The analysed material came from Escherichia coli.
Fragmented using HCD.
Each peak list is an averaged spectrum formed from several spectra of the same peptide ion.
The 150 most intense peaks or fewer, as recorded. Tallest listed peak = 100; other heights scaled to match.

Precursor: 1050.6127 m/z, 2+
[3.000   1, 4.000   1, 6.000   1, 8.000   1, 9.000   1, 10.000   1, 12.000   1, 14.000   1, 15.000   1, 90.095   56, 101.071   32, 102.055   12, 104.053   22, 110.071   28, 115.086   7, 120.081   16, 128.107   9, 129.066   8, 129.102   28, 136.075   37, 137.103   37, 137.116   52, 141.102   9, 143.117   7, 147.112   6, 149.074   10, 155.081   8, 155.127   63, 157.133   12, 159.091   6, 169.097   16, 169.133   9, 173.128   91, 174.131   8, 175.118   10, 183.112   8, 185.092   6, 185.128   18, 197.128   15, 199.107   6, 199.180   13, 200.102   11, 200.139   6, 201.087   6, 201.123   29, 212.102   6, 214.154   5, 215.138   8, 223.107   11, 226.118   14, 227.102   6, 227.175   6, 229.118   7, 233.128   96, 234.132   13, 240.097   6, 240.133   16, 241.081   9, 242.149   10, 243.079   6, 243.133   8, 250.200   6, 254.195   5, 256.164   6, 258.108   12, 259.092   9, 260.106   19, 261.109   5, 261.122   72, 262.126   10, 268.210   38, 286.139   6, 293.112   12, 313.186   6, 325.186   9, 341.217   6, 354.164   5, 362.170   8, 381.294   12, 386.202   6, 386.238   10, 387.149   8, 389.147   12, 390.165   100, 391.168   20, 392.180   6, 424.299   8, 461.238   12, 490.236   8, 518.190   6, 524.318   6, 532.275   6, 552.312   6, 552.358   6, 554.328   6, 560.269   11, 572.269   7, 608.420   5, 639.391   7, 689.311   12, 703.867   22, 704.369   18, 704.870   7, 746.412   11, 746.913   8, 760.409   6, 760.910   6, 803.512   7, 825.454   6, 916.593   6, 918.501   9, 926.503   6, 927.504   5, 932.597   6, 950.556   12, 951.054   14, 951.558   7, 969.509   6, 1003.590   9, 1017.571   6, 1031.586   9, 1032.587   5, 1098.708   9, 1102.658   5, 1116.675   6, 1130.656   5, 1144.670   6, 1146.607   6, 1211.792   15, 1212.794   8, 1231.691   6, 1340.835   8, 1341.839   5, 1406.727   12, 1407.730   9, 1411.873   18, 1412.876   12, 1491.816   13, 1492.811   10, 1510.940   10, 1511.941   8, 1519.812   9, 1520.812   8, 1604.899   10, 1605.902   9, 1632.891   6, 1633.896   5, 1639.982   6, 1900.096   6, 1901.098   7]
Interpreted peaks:
* 155.127 = y1+
* 268.210 = y2+
* 381.294 = y3+
* 608.420 = y6+
* 932.597 = y9+
* 1098.708 = y10+
* 1211.792 = y11+
* 1340.835 = y12+
* 1411.873 = y13+
* 1510.940 = y14+
* 1639.982 = y15+
* 1900.096 = y17+
* 950.556 = y17++
* 201.123 = b2+
* 461.238 = b4+
* 137.116 = y1-H2O+
* 250.200 = y2-H2O+
* 183.112 = b2-H2O+
* 572.269 = b5-H2O+
* 173.128 = a2+
* 325.186 = internal PQV
* 341.217 = internal GGII
* 390.165 = internal PYE
* 392.180 = internal YEV
* 552.312 = internal PQVGGI
* 560.269 = internal PYEVA
* 689.311 = internal PYEVAE
* 101.071 = imm Q
* 102.055 = imm E
* 136.075 = imm Y
* 174.131 = a2+ isotope
* 391.168 = internal PYE isotope
* 951.054 = y17++ isotope
* 951.558 = y17++ 2nd isotope
* 1212.794 = y11+ isotope
* 1341.839 = y12+ isotope
* 1412.876 = y13+ isotope
* 1511.941 = y14+ isotope
* 1901.098 = y17+ isotope
Peptide candidates:
1. TVPYEVAEIR[Label:13C(6)15N(4)]PQVGGIIIK[Label:13C(6)15N(2)] [almost certain]
Modifications: a heavy SILAC label on R10 and a heavy SILAC label on K19
Chemical formula: C84[13C]12H160N18[15N]6O27
Calculated monoisotopic mass: 2099.2109 Da
Share of listed intensity explained: 39%
Protein: Multidrug resistance protein MdtE (mdtE, P37636)
Position in protein: 56-74